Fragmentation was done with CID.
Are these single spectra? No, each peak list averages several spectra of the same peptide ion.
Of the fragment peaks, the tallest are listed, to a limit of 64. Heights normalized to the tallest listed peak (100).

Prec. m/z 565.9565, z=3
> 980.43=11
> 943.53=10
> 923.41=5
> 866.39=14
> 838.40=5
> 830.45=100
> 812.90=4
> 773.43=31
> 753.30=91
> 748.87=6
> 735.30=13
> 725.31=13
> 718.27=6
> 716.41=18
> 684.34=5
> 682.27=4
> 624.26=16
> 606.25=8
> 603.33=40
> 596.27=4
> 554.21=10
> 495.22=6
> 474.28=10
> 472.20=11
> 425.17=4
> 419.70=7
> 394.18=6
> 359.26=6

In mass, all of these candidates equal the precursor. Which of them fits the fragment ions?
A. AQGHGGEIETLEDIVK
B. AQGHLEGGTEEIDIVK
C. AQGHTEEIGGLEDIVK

Choice C (AQGHTEEIGGLEDIVK). In terms of matched b and y ions, the counts are 8 for A, 7 for B and 16 for C.

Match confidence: 0.99
Peaks accounted for: y3 at 359.26, b4 at 394.18, int GHTE at 425.17, y4 at 474.28, b5 at 495.22, a6 at 596.27, y5 at 603.33, b6-H2O at 606.25, b6 at 624.26, y6 at 716.41, a7 at 725.31, b7-H2O at 735.30, y14++ at 748.87, b7 at 753.30, y7 at 773.43, y15++ at 812.90, y8 at 830.45, a8 at 838.40, b8 at 866.39, b9 at 923.41, y9 at 943.53, b10 at 980.43